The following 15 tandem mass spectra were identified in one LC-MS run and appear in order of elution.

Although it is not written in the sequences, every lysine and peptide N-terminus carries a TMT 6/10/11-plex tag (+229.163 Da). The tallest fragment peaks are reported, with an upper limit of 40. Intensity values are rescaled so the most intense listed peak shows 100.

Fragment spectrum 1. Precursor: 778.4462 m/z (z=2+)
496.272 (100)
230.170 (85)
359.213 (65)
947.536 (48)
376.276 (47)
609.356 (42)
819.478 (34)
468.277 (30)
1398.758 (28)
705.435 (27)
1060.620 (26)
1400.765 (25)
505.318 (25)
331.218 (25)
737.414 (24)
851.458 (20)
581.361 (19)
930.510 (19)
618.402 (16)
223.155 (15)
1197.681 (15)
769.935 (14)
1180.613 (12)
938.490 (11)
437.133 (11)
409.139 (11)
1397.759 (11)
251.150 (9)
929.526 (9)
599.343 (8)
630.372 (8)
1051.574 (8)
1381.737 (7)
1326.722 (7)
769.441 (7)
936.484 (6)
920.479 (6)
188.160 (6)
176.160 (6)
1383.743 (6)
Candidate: EHIQNSLEK (0.99)
Peak annotations: 376.276 y1 | 505.318 y2 | 618.402 y3 | 705.435 y4 | 819.478 y5 | 947.536 y6 | 1060.620 y7 | 1197.681 y8 | 599.343 y8(2+) | 359.213 b1 | 496.272 b2 | 609.356 b3 | 737.414 b4 | 851.458 b5 | 938.490 b6 | 1051.574 b7 | 1180.613 b8 | 929.526 y6-18 | 930.510 y6-17 | 920.479 b6-18 | 331.218 a1 | 468.277 a2 | 581.361 a3 | 769.441 precursor-18(2+) | 769.935 precursor-17(2+) | 223.155 int(HI-28) | 251.150 int(HI) | 230.170 cleaved tag

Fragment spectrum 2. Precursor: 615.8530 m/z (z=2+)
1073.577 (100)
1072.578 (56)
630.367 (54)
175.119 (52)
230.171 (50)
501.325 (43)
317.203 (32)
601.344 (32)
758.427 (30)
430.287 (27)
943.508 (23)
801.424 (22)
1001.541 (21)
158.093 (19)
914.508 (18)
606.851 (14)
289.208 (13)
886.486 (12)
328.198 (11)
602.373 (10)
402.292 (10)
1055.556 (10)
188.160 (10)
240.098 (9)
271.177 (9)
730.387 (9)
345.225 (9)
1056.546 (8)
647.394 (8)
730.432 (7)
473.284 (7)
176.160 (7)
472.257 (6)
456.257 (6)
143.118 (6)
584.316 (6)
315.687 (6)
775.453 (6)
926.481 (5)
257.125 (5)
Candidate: SLAEQQGLR (0.99)
Peak annotations: 175.119 y1 | 345.225 y3 | 473.284 y4 | 601.344 y5 | 730.387 y6 | 801.424 y7 | 914.508 y8 | 317.203 b1 | 430.287 b2 | 501.325 b3 | 630.367 b4 | 758.427 b5 | 886.486 b6 | 943.508 b7 | 158.093 y1-17 | 271.177 y2-17 | 328.198 y3-17 | 456.257 y4-17 | 584.316 y5-17 | 926.481 b7-17 | 289.208 a1 | 402.292 a2 | 602.373 a4 | 730.432 a5 | 606.851 precursor-18(2+) | 257.125 int(QQ) | 230.171 cleaved tag

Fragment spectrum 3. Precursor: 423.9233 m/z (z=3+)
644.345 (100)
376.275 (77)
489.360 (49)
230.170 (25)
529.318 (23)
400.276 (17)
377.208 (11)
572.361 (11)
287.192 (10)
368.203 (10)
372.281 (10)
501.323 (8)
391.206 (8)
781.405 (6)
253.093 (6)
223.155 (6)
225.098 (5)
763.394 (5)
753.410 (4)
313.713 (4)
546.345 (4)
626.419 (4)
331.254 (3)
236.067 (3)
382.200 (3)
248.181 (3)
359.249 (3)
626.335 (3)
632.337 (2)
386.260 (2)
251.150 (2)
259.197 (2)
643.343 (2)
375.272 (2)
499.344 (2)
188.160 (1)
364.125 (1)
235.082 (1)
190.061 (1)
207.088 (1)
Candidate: GLEDHIK (0.99)
Peak annotations: 376.275 y1 | 489.360 y2 | 626.419 y3 | 313.713 y3(2+) | 287.192 b1 | 400.276 b2 | 529.318 b3 | 644.345 b4 | 781.405 b5 | 391.206 b5(2+) | 359.249 y1-17 | 626.335 b4-18 | 763.394 b5-18 | 382.200 b5-18(2+) | 259.197 a1 | 372.281 a2 | 501.323 a3 | 753.410 a5 | 223.155 int(HI-28) | 225.098 int(DH-28) | 251.150 int(HI) | 253.093 int(DH) | 230.170 cleaved tag

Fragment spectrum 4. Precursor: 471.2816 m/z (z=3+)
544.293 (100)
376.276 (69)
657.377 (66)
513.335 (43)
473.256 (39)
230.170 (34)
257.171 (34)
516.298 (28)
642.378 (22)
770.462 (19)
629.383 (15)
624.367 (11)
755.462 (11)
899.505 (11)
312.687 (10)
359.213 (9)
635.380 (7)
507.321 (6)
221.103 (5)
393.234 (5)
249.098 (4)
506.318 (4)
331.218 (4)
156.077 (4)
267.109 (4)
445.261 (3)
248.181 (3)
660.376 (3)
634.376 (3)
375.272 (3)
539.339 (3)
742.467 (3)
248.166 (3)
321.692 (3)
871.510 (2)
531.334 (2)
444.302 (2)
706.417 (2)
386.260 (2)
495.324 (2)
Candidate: ENALLEHK (0.99)
Peak annotations: 376.276 y1 | 513.335 y2 | 257.171 y2(2+) | 642.378 y3 | 321.692 y3(2+) | 755.462 y4 | 359.213 b1 | 473.256 b2 | 544.293 b3 | 657.377 b4 | 770.462 b5 | 899.505 b6 | 495.324 y2-18 | 624.367 y3-18 | 312.687 y3-18(2+) | 331.218 a1 | 445.261 a2 | 516.298 a3 | 629.383 a4 | 742.467 a5 | 871.510 a6 | 706.417 precursor(2+) | 249.098 int(EH-18) | 267.109 int(EH) | 230.170 cleaved tag

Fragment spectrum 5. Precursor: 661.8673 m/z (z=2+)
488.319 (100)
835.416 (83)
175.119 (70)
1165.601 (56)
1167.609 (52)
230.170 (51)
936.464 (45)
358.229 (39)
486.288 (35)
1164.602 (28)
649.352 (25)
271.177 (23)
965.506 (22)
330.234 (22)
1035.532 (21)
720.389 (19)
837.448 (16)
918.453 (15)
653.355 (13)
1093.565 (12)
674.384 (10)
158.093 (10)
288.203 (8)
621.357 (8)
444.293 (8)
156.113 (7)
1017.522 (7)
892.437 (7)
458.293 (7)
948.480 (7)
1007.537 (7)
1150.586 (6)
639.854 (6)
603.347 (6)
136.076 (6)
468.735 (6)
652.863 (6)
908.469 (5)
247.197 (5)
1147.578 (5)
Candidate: QQYADTVLR (0.99)
Peak annotations: 175.119 y1 | 288.203 y2 | 488.319 y4 | 603.347 y5 | 674.384 y6 | 837.448 y7 | 965.506 y8 | 358.229 b1 | 486.288 b2 | 649.352 b3 | 720.389 b4 | 835.416 b5 | 936.464 b6 | 1035.532 b7 | 158.093 y1-17 | 271.177 y2-17 | 948.480 y8-17 | 918.453 b6-18 | 1017.522 b7-18 | 330.234 a1 | 458.293 a2 | 621.357 a3 | 908.469 a6 | 1007.537 a7 | 652.863 precursor-18(2+) | 653.355 precursor-17(2+) | 136.076 imm(Y) | 230.170 cleaved tag

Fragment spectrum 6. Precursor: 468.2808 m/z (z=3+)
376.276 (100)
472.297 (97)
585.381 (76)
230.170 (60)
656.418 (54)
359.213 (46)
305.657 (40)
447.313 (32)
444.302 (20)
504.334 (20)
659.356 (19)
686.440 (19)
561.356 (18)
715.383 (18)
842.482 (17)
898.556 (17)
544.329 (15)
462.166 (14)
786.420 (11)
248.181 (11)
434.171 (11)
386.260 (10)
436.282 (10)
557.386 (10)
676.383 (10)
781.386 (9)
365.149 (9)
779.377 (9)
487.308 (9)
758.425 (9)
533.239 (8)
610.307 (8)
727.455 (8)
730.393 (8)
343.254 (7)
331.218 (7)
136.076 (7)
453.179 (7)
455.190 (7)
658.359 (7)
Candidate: EIIAADNAK (0.99)
Peak annotations: 376.276 y1 | 447.313 y2 | 561.356 y3 | 676.383 y4 | 359.213 b1 | 472.297 b2 | 585.381 b3 | 656.418 b4 | 727.455 b5 | 842.482 b6 | 544.329 y3-17 | 659.356 y4-17 | 730.393 y5-17 | 331.218 a1 | 444.302 a2 | 557.386 a3 | 230.170 cleaved tag

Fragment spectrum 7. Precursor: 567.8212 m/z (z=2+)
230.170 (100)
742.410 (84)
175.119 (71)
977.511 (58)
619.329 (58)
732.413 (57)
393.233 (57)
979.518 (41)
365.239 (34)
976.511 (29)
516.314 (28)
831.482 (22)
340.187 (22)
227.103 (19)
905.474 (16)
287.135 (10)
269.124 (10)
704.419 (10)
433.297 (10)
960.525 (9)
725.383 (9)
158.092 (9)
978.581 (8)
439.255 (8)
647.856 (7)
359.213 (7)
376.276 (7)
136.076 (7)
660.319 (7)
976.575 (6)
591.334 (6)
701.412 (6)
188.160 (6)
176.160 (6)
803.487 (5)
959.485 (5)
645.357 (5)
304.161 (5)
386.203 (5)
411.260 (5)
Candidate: YPELVER (0.99)
Peak annotations: 175.119 y1 | 304.161 y2 | 516.314 y4 | 645.357 y5 | 742.410 y6 | 393.233 b1 | 619.329 b3 | 732.413 b4 | 831.482 b5 | 960.525 b6 | 158.092 y1-17 | 287.135 y2-17 | 386.203 y3-17 | 725.383 y6-17 | 365.239 a1 | 591.334 a3 | 704.419 a4 | 803.487 a5 | 227.103 int(PE) | 340.187 int(PEL) | 439.255 int(PELV) | 136.076 imm(Y) | 230.170 cleaved tag

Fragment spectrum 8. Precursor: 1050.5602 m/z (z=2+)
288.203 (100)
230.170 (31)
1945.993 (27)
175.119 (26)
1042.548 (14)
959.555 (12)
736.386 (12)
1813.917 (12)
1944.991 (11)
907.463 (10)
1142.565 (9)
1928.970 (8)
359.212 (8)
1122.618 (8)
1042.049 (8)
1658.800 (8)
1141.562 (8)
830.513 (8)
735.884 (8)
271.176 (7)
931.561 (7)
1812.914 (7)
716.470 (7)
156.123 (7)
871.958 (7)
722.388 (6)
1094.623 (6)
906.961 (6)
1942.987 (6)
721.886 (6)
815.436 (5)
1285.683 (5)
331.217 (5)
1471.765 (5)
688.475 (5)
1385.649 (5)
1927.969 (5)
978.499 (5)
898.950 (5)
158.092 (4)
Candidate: EKNEYYGQLNDLR (0.99)
Peak annotations: 175.119 y1 | 288.203 y2 | 815.436 y7 | 978.499 y8 | 1141.562 y9 | 359.212 b1 | 716.470 b2 | 830.513 b3 | 959.555 b4 | 1122.618 b5 | 1285.683 b6 | 735.884 b8(2+) | 1812.914 b11 | 906.961 b11(2+) | 158.092 y1-17 | 271.176 y2-17 | 331.217 a1 | 688.475 a2 | 931.561 a4 | 1094.623 a5 | 1042.049 precursor-17(2+) | 230.170 cleaved tag | 736.386 b8(2+)+i | 907.463 b11(2+)+i | 1042.548 precursor-17(2+)+i | 1142.565 y9+i | 1813.917 b11+i

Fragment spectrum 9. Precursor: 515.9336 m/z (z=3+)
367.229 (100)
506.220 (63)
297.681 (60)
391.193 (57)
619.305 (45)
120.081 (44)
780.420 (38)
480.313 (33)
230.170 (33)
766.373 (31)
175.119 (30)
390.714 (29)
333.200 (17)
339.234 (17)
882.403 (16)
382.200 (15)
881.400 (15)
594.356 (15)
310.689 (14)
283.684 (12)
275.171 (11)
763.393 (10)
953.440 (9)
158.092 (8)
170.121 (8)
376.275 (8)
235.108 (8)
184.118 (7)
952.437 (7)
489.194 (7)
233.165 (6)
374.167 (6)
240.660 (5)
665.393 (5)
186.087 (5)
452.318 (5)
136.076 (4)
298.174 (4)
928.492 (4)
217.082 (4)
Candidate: HLNADFLDSER (0.99)
Peak annotations: 175.119 y1 | 391.193 y3 | 506.220 y4 | 619.305 y5 | 766.373 y6 | 881.400 y7 | 952.437 y8 | 367.229 b1 | 184.118 b1(2+) | 480.313 b2 | 240.660 b2(2+) | 594.356 b3 | 297.681 b3(2+) | 665.393 b4 | 333.200 b4(2+) | 780.420 b5 | 390.714 b5(2+) | 158.092 y1-17 | 374.167 y3-17 | 489.194 y4-17 | 763.393 b5-17 | 382.200 b5-17(2+) | 339.234 a1 | 452.318 a2 | 186.087 int(NA) | 217.082 int(SE) | 120.081 imm(F) | 230.170 cleaved tag | 882.403 y7+i

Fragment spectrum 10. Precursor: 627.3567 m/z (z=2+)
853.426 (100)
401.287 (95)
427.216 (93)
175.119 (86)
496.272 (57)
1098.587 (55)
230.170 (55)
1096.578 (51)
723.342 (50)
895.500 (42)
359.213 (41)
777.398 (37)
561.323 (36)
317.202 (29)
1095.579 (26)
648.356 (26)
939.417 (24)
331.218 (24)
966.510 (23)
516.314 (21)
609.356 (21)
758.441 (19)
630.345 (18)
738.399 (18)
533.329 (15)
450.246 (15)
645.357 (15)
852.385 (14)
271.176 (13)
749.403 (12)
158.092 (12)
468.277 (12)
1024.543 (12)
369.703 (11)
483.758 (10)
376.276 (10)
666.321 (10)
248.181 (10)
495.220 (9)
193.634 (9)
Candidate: EHIEDLLR (0.99)
Peak annotations: 175.119 y1 | 401.287 y3 | 516.314 y4 | 645.357 y5 | 758.441 y6 | 895.500 y7 | 359.213 b1 | 496.272 b2 | 609.356 b3 | 738.399 b4 | 369.703 b4(2+) | 853.426 b5 | 427.216 b5(2+) | 966.510 b6 | 483.758 b6(2+) | 158.092 y1-17 | 271.176 y2-17 | 331.218 a1 | 468.277 a2 | 495.220 int(HIED) | 230.170 cleaved tag

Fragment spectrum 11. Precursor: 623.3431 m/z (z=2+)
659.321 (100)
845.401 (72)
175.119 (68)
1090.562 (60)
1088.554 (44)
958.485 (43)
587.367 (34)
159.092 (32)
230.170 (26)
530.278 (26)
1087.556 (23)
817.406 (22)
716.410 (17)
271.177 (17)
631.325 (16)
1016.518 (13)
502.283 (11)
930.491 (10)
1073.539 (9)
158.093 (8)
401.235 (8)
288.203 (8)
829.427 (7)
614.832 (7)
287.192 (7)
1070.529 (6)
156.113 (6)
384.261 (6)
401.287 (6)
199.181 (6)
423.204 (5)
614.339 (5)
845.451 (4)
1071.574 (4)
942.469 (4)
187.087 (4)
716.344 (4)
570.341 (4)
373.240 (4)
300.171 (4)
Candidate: GNEEWLIR (0.99)
Peak annotations: 175.119 y1 | 288.203 y2 | 401.287 y3 | 587.367 y4 | 716.410 y5 | 845.451 y6 | 287.192 b1 | 401.235 b2 | 530.278 b3 | 659.321 b4 | 845.401 b5 | 958.485 b6 | 1071.574 b7 | 158.093 y1-17 | 271.177 y2-17 | 384.261 y3-17 | 570.341 y4-17 | 942.469 y7-17 | 373.240 a2 | 502.283 a3 | 631.325 a4 | 817.406 a5 | 930.491 a6 | 614.339 precursor-18(2+) | 614.832 precursor-17(2+) | 300.171 int(WL) | 159.092 imm(W) | 230.170 cleaved tag

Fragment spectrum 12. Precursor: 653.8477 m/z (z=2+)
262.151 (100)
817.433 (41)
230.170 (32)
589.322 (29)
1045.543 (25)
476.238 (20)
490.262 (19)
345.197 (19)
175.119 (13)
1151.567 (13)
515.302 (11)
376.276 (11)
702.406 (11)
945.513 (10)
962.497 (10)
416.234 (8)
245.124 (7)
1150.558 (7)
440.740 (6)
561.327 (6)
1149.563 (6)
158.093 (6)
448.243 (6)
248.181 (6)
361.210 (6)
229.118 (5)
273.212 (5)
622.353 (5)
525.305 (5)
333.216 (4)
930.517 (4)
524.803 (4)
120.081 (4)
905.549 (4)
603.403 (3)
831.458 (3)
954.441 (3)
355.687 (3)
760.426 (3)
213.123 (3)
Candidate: DMLIDLDSR (0.99)
Peak annotations: 175.119 y1 | 262.151 y2 | 490.262 y4 | 831.458 y7 | 416.234 y7(2+) | 962.497 y8 | 345.197 b1 | 476.238 b2 | 589.322 b3 | 702.406 b4 | 817.433 b5 | 930.517 b6 | 1045.543 b7 | 158.093 y1-17 | 245.124 y2-17 | 448.243 a2 | 561.327 a3 | 229.118 int(ID) | 230.170 cleaved tag

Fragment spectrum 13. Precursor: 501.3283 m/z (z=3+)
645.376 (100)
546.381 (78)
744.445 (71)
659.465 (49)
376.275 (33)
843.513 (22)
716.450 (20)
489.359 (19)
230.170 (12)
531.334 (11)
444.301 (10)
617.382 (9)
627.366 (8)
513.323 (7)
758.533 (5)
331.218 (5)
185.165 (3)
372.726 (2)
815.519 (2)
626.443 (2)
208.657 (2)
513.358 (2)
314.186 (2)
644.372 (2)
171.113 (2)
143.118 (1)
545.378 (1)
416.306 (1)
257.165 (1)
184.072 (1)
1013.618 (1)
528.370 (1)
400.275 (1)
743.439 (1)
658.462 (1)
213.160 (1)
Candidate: TISNVVIGLK (0.99)
Peak annotations: 376.275 y1 | 489.359 y2 | 546.381 y3 | 659.465 y4 | 758.533 y5 | 331.218 b1 | 444.301 b2 | 531.334 b3 | 645.376 b4 | 744.445 b5 | 843.513 b6 | 1013.618 b8 | 528.370 y3-18 | 513.323 b3-18 | 627.366 b4-18 | 416.306 a2 | 617.382 a4 | 716.450 a5 | 815.519 a6 | 143.118 int(IG-28) | 171.113 int(IG) | 185.165 int(VI-28) | 213.160 int(VI) | 230.170 cleaved tag

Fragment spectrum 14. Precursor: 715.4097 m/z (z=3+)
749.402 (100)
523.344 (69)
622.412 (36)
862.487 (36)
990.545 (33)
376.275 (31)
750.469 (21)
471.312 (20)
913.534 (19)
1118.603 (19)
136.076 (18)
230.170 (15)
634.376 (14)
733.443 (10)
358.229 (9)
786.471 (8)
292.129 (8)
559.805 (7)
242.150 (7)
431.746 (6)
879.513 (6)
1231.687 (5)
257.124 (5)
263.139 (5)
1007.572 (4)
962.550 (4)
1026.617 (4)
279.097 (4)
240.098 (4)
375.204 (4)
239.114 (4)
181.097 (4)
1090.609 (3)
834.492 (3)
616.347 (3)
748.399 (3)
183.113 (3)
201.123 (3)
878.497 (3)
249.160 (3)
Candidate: QLYDLQQLYQVFK (0.99)
Peak annotations: 376.275 y1 | 523.344 y2 | 622.412 y3 | 750.469 y4 | 913.534 y5 | 1026.617 y6 | 358.229 b1 | 471.312 b2 | 634.376 b3 | 749.402 b4 | 862.487 b5 | 990.545 b6 | 1118.603 b7 | 1231.687 b8 | 733.443 y4-17 | 834.492 a5 | 962.550 a6 | 1090.609 a7 | 242.150 int(LQ) | 257.124 int(QQ) | 279.097 int(YD) | 292.129 int(YQ) | 375.204 int(QVF) | 136.076 imm(Y) | 230.170 cleaved tag

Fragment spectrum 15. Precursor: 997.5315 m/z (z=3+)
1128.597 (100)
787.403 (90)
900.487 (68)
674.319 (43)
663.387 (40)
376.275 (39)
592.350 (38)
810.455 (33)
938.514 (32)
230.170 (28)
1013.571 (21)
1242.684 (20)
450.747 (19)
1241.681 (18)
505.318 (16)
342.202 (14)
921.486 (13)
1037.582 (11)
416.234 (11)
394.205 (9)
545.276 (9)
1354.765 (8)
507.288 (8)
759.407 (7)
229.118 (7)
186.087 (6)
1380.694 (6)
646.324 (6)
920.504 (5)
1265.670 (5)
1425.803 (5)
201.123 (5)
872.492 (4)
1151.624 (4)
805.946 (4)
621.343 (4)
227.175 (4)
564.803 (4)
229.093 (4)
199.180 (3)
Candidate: ADEELLLDILANADNNVQFASEK (0.99)
Peak annotations: 376.275 y1 | 505.318 y2 | 592.350 y3 | 663.387 y4 | 810.455 y5 | 938.514 y6 | 1037.582 y7 | 1151.624 y8 | 1265.670 y9 | 1380.694 y10 | 416.234 b2 | 545.276 b3 | 674.319 b4 | 787.403 b5 | 900.487 b6 | 1013.571 b7 | 1128.597 b8 | 1241.681 b9 | 1354.765 b10 | 1425.803 b11 | 920.504 y6-18 | 921.486 y6-17 | 646.324 a4 | 759.407 a5 | 872.492 a6 | 186.087 int(AN) | 199.180 int(LL-28) | 201.123 int(LD-28) | 227.175 int(LL) | 229.093 int(NN) | 229.118 int(LD) | 342.202 int(LLD) | 230.170 cleaved tag | 1242.684 b9+i

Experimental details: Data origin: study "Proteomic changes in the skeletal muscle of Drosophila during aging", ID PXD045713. Sample species: Drosophila melanogaster. Conditions of this sample: run type: fraction series; strain: w1118; material: thorax (skeletal muscle), male; mixed conditions: age 1 week and 8 weeks; fraction: 12. Proteolytic enzyme: trypsin. Instrument: Orbitrap Fusion; fragmentation: HCD.